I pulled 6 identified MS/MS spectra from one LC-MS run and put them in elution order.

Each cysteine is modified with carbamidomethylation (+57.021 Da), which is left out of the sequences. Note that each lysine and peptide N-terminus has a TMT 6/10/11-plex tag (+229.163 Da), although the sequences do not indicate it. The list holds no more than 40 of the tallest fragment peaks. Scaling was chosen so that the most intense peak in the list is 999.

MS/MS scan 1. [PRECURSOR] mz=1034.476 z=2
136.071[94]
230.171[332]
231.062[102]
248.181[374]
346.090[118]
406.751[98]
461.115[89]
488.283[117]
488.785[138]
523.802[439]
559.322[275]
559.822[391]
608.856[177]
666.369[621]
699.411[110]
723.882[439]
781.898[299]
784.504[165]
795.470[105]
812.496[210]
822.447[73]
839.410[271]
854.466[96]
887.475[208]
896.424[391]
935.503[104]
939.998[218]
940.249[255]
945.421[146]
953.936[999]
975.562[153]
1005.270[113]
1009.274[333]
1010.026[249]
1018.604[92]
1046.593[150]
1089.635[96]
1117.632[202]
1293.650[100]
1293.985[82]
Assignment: RNQAIYAAVDDDDDDAA picked at isotope +1
Estimated probability: 99%
Modified residues: only the fixed ones
Chemical formula: C82[13C]4H132N23[15N]O35
Bonds covered: 10 of 16
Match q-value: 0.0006
Measured neutral mass: 2066.937 Da (M+1 peak)
Residues the ladder does not order: R1-A4
Annotated peaks: cleaved tag (230.171), internal DD (231.062), internal DDD (346.090), internal DDDD (461.115), b8++ (559.322), b8++ isotope (559.822), b9++ (608.856), b10++ (666.369), b4+ (699.411), b11++ (723.882), a5+ (784.504), b5-NH3+ (795.470), b5+ (812.496), b14++ (896.424), b15-NH3++ (945.421), b15++ (953.936), b6+ (975.562), a7+ (1018.604), b7+ (1046.593), a8+ (1089.635), b8+ (1117.632)

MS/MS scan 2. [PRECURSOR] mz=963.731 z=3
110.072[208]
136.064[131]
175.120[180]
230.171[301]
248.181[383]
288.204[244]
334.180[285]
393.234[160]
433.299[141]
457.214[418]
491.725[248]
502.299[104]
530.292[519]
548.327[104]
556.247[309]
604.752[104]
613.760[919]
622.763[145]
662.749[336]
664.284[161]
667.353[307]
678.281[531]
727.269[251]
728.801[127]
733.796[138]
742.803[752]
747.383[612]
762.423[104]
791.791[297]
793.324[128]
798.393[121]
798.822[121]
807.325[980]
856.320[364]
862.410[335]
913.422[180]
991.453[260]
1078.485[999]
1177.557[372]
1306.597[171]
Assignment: YHHMDS(ph)EDEEEVSEDGCLEIR picked at isotope +1
Estimated probability: 99%
Modified residues: phosphorylation on S6
Chemical formula: C112[13C]4H176N30[15N]O49PS2
Bonds covered: 15 of 20
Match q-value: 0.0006
Measured neutral mass: 2888.171 Da (M+1 peak)
Residues the ladder does not order: S6-D8, G16-E19
Annotated peaks: Imm-H (110.072), y1+ (175.120), cleaved tag (230.171), y2+ (288.204), b3++ (334.180), b1+ (393.234), b5++ (457.214), b6-H3PO4++ (491.725), a2+ (502.299), b2+ (530.292), b7-H3PO4++ (556.247), b8-H3PO4++ (613.760), b8++ (662.749), b3+ (667.353), b9-H3PO4++ (678.281), b9++ (727.269), b10-H3PO4++ (742.803), y6+ (747.383), b10++ (791.791), b4+ (798.393), b11-H3PO4++ (807.325), b11++ (856.320), y7+ (862.410), b5+ (913.422), y8+ (991.453), y9+ (1078.485), y10+ (1177.557), y11+ (1306.597)

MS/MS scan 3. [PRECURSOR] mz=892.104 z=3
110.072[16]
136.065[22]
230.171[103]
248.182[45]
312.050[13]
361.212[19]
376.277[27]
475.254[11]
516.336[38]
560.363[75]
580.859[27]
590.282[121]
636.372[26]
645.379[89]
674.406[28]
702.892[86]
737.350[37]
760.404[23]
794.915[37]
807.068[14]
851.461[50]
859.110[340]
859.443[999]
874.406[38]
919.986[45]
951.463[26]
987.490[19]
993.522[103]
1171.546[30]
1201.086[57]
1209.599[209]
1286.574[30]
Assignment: MNDFHIS(ph)DDEEKNPSK picked at isotope +1
Estimated probability: 99%
Modified residues: phosphorylation on S7
Chemical formula: C103[13C]12H181N25[15N]3O40PS
Bonds covered: 14 of 15
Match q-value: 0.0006
Measured neutral mass: 2673.290 Da (M+1 peak)
Residues the ladder does not order: P14-S15
Annotated peaks: Imm-H (110.072), cleaved tag (230.171), b1+ (361.212), y1+ (376.277), b2+ (475.254), y5++ (516.336), y3+ (560.363), y6++ (580.859), b3+ (590.282), y7-H2O++ (636.372), y7++ (645.379), y4+ (674.406), y8++ (702.892), b4+ (737.350), y9++ (760.404), y10-H3PO4++ (794.915), y11-H3PO4++ (851.461), prec-H3PO4+++ (859.110), prec-H3PO4+++ isotope (859.443), b5+ (874.406), y12-H3PO4++ (919.986), b12-H3PO4++ (951.463), b6+ (987.490), y13-H3PO4++ (993.522), b8-H3PO4+ (1171.546), b9-H3PO4+ (1286.574)

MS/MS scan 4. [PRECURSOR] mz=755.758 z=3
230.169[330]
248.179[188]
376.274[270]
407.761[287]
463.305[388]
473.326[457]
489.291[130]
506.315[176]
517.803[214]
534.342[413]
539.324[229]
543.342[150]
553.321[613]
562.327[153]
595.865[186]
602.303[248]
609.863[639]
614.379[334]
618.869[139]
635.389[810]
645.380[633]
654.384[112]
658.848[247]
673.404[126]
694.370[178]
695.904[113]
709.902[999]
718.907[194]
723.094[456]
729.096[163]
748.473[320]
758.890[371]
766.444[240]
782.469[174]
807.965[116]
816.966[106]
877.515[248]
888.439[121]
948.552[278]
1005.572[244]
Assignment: KTGS(ph)YGALAEITASK picked at isotope +1
Estimated probability: 85%
Lower-ranked matches: KT(ph)GSYGALAEITASK picked at isotope +1 (10%)
Modified residues: phosphorylation on S4
Chemical formula: C89[13C]12H170N20[15N]3O32P
Bonds covered: 8 of 14
Measured neutral mass: 2264.252 Da (M+1 peak)
Residues the ladder does not order: K1-A7
Annotated peaks for the first candidate: cleaved tag (230.169), y1+ (376.274), b4-H3PO4++ (407.761), y2+ (463.305), b5-H3PO4++ (489.291), b6-H3PO4++ (517.803), y3+ (534.342), b7-H3PO4++ (553.321), b7++ (602.303), b8-H3PO4++ (609.863), y4+ (635.389), b9-H3PO4++ (645.380), b8++ (658.848), b9++ (694.370), b10-H3PO4++ (709.902), y5+ (748.473), b10++ (758.890), b11-H3PO4++ (766.444), b12-H3PO4++ (816.966), y6+ (877.515), y7+ (948.552)

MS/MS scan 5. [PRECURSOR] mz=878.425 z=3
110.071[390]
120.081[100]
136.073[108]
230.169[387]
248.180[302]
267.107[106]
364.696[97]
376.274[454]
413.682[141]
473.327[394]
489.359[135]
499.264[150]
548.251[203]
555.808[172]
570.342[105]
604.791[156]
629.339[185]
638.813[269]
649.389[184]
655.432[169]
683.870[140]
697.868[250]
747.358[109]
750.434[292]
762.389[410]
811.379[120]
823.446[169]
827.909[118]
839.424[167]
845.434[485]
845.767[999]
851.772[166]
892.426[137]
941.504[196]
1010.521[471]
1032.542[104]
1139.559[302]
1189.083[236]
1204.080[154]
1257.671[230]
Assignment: RGS(ph)LEENLFHEMETCLK picked at isotope +2
Estimated probability: 99%
Modified residues: phosphorylation on S3
Chemical formula: C104[13C]8H182N27[15N]2O37PS2
Bonds covered: 9 of 16
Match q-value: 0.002
Measured neutral mass: 2632.253 Da (M+2 peak)
Residues the ladder does not order: R1-N7, M12-E13
Annotated peaks: Imm-H (110.071), Imm-F (120.081), cleaved tag (230.169), internal HE (267.107), y1+ (376.274), y2+ (489.359), b7-H3PO4++ (499.264), b7++ (548.251), b8-H3PO4++ (555.808), b8++ (604.791), b9-H3PO4++ (629.339), y8++ (638.813), y3+ (649.389), b10-H3PO4++ (697.868), y4+ (750.434), b11-H3PO4++ (762.389), b11++ (811.379), b12-H3PO4++ (827.909), b13-H3PO4++ (892.426), y6+ (1010.521), y7+ (1139.559), b9-H3PO4+ (1257.671)

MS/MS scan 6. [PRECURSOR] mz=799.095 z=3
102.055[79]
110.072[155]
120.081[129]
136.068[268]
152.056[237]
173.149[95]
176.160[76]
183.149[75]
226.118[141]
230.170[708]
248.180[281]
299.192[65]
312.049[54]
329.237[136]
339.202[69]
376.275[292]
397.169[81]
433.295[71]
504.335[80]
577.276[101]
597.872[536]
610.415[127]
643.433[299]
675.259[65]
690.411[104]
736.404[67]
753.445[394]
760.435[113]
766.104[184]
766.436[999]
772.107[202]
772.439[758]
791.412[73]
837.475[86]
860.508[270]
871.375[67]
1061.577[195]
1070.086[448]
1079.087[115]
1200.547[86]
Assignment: S(ph)YDLTPVDKFWQK picked at isotope +1
Estimated probability: 98%
Modified residues: phosphorylation on S1
Chemical formula: C101[13C]12H172N20[15N]3O31P
Bonds covered: 8 of 12
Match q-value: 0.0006
Measured neutral mass: 2394.263 Da (M+1 peak)
Residues the ladder does not order: Y2-D3, L4-T5, P6-D8
Annotated peaks: Imm-F (120.081), cleaved tag (230.170), y1+ (376.275), b1+ (397.169), y2+ (504.335), b3-H3PO4+ (577.276), y5++ (597.872), b3+ (675.259), y3+ (690.411), y8++ (753.445), prec-H3PO4+++ (766.104), prec-H3PO4+++ isotope (766.436), b5-H3PO4+ (791.412), y4+ (837.475), y10++ (860.508), b5-H2O+ (871.375), b8+ (1200.547)

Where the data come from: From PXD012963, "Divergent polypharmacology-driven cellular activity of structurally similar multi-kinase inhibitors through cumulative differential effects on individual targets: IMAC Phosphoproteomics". Sample from Homo sapiens. The study compares two structurally related multi-kinase inhibitors, foretinib and cabozantinib, in lung cancer cells to explain their different anticancer activity. This dataset holds IMAC phosphoproteomics of H1155 cells treated with either drug or DMSO in duplicate, with all six samples combined in one TMT 6-plex pool and split into fractions. H1155 cells treated 3 h with 1 µM drug or DMSO; TMT 6-plex labelling, basic pH reversed-phase fractionation into 12 fractions, IMAC phosphopeptide enrichment; nano C18 LC, 120 min gradient, Q Exactive Plus data-dependent MS/MS. Experimental condition: strain: NCI-H1155; material: cells; health: lung cancer cell line; dose: 1 µM; time: 3 h; extract: IMAC phosphopeptide enrichment; tmt channels: DMSO vehicle, foretinib, cabozantinib (duplicates each). Proteins were digested with trypsin.